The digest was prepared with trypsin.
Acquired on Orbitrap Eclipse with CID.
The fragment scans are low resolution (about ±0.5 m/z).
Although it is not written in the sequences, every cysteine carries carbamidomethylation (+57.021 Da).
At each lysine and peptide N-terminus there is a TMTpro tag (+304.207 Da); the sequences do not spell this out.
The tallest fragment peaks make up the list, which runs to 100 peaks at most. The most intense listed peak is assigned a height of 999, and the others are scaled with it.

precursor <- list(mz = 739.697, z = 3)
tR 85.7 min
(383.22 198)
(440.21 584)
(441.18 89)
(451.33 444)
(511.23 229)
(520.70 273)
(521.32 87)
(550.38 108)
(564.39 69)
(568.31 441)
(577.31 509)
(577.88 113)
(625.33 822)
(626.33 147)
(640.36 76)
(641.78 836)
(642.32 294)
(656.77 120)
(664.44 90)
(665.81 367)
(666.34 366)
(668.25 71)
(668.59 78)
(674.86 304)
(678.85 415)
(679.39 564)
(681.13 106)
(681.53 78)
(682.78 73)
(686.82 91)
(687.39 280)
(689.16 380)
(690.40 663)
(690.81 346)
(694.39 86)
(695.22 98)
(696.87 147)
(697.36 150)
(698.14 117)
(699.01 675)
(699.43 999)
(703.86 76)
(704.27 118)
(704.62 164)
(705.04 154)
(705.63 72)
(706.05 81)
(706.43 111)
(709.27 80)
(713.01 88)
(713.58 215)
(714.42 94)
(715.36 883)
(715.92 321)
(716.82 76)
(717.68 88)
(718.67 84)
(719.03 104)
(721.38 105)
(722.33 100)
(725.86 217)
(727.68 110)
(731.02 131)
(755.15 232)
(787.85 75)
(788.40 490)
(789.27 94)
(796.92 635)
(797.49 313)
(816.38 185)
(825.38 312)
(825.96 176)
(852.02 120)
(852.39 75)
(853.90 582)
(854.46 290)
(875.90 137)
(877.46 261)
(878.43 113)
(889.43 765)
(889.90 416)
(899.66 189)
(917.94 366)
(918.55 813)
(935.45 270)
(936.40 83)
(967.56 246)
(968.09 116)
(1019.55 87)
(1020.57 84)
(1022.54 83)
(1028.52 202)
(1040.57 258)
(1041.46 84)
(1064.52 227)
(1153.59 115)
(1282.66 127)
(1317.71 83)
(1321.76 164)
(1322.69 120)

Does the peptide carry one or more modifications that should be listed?
No, nothing to report.

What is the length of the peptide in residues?
Residues: 17.

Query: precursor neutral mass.
2216.069 Da [(m/z − 1.00728) × 3].

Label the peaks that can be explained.
383.22 = y3, 440.21 = y4, 511.23 = y5, 568.31 = y6, 625.33 = y7, 788.40 = y8, 935.45 = y9, 1064.52 = y10, 877.46 = b5, 1040.57 = b6, 1153.59 = b7, 1282.66 = b8, 641.78 = b8++, 715.36 = b9++, 796.92 = b10++, 825.38 = b11++, 853.90 = b12++, 889.43 = b13++, 917.94 = b14++, 967.56 = b15++, 787.85 = b10-H2O++, 1022.54 = b6-H2O or b16-H2O++, 441.18 = y4 isotope, 626.33 = y7 isotope, 789.27 = y8 isotope, 878.43 = b5 isotope, 936.40 = y9 isotope, 1041.46 = b6 isotope

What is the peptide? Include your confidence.
SQIDEYLEFYGGAGVQH - very high, 99%

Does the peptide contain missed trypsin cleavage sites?
It has none.

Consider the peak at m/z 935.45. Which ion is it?
m/z 935.45 is y9: the last 9 residues (FYGGAGVQH), charge 1+.

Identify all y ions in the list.
y3, y4, y5, y6, y7, y8, y9 and y10.

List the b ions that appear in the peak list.
b5, b6, b7, b8, b9, b10, b11, b12, b13, b14 and b15.